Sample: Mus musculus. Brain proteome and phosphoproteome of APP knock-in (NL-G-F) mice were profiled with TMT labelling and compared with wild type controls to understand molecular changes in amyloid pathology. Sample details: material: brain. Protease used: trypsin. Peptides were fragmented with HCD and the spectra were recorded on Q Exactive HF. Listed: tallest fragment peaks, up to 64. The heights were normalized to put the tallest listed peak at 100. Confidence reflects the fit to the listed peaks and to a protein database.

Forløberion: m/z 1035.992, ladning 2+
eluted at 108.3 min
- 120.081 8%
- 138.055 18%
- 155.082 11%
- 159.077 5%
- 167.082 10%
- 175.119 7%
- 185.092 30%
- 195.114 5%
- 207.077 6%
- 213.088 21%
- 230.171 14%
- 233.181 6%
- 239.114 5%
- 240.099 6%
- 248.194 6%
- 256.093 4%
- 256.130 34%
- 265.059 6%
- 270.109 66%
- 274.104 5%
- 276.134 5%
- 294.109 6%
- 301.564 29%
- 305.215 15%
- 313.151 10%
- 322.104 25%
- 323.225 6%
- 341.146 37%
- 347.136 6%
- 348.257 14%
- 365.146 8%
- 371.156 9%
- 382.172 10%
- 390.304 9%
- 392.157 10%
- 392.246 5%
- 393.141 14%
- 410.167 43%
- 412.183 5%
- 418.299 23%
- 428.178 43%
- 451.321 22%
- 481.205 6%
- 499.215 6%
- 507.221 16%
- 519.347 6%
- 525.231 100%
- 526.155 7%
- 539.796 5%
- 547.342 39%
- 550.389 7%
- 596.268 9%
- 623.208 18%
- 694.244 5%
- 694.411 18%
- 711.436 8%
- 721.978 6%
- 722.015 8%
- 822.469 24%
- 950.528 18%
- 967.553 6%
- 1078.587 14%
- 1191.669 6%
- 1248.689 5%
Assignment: [TMTpro]-LEFQQQLGEAPGDAS[Phospho]P
Certainty: high
PTMs: a TMTpro tag on the N-terminus and phosphorylation on S15; Calculated mass: 2069.9632 Da; Bond coverage: 11 of 15; Source protein: Bublin coiled-coil protein (Bbln, P58686); Protein's organism: Mus musculus; Observed mass: 2069.969 Da
Matched peaks: y5 (526.155), y6 (623.208), y7 (694.244), b1 (418.299), b2 (547.342), b3 (694.411), b4 (822.469), b5 (950.528), b6 (1078.587), b7 (1191.669), b8 (1248.689), y2-98 (185.092), y2-18 (265.059), y3-98 (256.130), y4-98 (371.156), y5-98 (428.178), y6-98 (525.231), y7-98 (596.268), a1 (390.304), a2 (519.347), int(PG) (155.082), int(PGD) (270.109), int(FQ) (276.134), int(APGD) (341.146), imm. F (120.081), whole tag (305.215)